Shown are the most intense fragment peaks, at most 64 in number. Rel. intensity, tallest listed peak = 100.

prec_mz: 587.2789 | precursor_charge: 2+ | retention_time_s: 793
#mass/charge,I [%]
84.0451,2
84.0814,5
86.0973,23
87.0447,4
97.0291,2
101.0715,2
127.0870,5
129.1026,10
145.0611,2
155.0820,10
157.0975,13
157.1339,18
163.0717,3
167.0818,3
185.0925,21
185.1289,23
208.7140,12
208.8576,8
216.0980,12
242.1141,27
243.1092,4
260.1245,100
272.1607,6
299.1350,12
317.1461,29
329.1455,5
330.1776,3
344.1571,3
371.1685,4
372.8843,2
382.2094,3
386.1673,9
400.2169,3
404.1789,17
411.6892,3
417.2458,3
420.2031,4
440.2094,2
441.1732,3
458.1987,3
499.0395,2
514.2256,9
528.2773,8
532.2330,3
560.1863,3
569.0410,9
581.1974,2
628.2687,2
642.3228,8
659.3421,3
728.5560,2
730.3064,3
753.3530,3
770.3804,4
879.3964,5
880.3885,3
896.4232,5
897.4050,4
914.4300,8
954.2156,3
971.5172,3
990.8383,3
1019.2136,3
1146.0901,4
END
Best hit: LASQQNQSGPSG
Estimated probability: 99%
Chemical formula: C46H76N16O20; Monoisotopic mass: 1172.5422 Da; Error: +0.9 ppm; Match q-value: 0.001; Protein match: TAR DNA-binding protein 43 (TARDBP, Q13148); Protein positions: 340-351; Protein's organism: Homo sapiens; Observed mass: 1172.543 Da; Order not shown by the fragments: L1-A2, S11-G12
Annotation:
mz,ion
84.05,imm. Q-NH3
86.10,imm. L/I
101.07,imm. Q
127.09,internal-GP-CO
145.06,y_2-H2O
155.08,internal-GP
157.10,internal-PS-CO
157.13,a_2
163.07,y_2
167.08,internal-PS-H2O
185.09,internal-PS
185.13,b_2
216.10,internal-SQ
242.11,y_3-H2O
243.11,internal-QN
260.12,y_3
272.16,b_3
299.14,y_4-H2O
317.15,y_4
329.15,internal-SGPS
344.16,internal-SQQ
371.17,internal-QQN
382.21,b_4-H2O
386.17,y_5-H2O
400.22,b_4
404.18,y_5
458.20,internal-SQQN
514.23,y_6-H2O
528.28,b_5
532.23,y_6
628.27,y_7-H2O
642.32,b_6
753.35,b_7-NH3
770.38,b_7
896.42,b_9-H2O
897.41,b_9-NH3
914.43,b_9

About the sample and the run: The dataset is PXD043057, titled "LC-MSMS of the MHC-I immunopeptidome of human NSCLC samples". Sample organism: Homo sapiens. Sample conditions: material: lung tumor tissue; clinical group: non-small cell lung carcinoma; extract: MHC class I immunoprecipitation (W6/32), eluted peptides. Enzyme field: none; sample not digested. Data acquired on orbitrap.